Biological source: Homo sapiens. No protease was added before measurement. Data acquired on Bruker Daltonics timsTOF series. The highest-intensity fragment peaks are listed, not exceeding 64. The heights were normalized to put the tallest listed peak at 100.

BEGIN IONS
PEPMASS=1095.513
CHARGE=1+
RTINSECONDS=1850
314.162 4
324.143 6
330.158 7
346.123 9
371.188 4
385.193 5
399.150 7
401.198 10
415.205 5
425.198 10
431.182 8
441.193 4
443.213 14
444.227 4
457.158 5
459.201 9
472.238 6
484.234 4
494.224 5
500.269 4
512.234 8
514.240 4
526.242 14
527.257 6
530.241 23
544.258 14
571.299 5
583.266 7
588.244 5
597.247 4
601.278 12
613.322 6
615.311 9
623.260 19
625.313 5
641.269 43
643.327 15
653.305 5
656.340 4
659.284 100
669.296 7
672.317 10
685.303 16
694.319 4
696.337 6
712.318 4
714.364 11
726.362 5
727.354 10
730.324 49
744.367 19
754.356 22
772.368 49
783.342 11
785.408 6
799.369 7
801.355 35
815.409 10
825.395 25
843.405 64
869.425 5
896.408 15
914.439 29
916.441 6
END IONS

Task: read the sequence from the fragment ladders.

Precursor neutral mass is 1094.506 Da (m/z 1095.513, charge state 1+).

b series, read from the N-terminus, beginning at a proton (1.007):
b? 443.213: +442.206 = a stretch that the mass alone does not identify
b? 544.258: +101.045 = T
b? 659.284: +115.026 = D
b? 772.368: +113.084 = L/I
b? 843.405: +71.037 = A
b? 914.439: +71.034 = A
MH+ - H2O - last b ion: 163.06 = Y

What the steps support is [442.206]TDLAAY; they leave the rest open. Mass does not tell L from I, so L stands for either.

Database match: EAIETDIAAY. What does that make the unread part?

The gap of 442.206 is EAIE, calculated 442.206.
The peptide's calculated mass is 1094.513 Da.

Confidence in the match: 99%
Peak annotations: y6 at 653.305, b4 at 443.213, b5 at 544.258, b6 at 659.284, b7 at 772.368, b8 at 843.405, b9 at 914.439, b5-H2O at 526.242, b6-H2O at 641.269, b7-H2O at 754.356, b8-H2O at 825.395, a7 at 744.367, a8 at 815.409, int. TDI at 330.158, int. ETD at 346.123, int. DIAA at 371.188, int. TDIA at 401.198, int. IETD at 459.201